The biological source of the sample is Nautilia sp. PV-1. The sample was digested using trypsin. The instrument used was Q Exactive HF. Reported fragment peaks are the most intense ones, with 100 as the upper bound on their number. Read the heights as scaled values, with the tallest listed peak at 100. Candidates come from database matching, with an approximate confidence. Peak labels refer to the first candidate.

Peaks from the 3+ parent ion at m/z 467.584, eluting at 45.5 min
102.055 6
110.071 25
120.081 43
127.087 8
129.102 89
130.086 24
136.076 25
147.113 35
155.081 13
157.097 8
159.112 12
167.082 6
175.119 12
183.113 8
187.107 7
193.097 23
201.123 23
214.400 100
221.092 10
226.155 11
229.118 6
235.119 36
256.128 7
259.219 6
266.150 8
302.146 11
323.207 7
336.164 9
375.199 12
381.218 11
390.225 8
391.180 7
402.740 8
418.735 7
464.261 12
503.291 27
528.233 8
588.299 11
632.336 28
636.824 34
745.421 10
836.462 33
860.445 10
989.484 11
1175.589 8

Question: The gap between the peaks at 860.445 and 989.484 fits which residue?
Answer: A difference of 129.039 is observed; it matches glutamate (E), residue mass 129.043.

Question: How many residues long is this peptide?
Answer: 12 residues.

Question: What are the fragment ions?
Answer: y1 175.119; y3 375.199; y4 503.291; y5 632.336; y6 745.421; y7 860.445; y8 989.484; y10 1175.589; y10²⁺ 588.299; y11²⁺ 636.824; b2 226.155; b3²⁺ 157.097; int(PSVED) 528.233; immonium E 102.055

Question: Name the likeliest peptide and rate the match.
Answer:
  KPSVEDIEKAER, 99%

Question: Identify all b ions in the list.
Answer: b2 and b3.